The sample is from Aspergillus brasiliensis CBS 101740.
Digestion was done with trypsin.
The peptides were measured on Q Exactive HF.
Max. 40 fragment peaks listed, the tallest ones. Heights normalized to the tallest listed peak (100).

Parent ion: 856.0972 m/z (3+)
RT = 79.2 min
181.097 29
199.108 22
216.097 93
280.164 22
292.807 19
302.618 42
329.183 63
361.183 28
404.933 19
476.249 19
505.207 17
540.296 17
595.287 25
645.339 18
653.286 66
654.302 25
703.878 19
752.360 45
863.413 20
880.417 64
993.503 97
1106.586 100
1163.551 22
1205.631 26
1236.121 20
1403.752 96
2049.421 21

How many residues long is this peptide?
The peptide is 23 residues long.

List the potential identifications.
SQIFSTAADNQPTVLIQVYEGER
Certainty: firm, 99%
Not ruled out: none

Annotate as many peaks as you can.
181.097 (y3^2); 199.108 (internal PT); 216.097 (b2); 329.183 (b3); 361.183 (y3); 476.249 (b4); 645.339 (y11-17^2); 653.286 (y5); 752.360 (y6); 880.417 (y7); 993.503 (y8); 1106.586 (y9); 1163.551 (b11); 1403.752 (y12)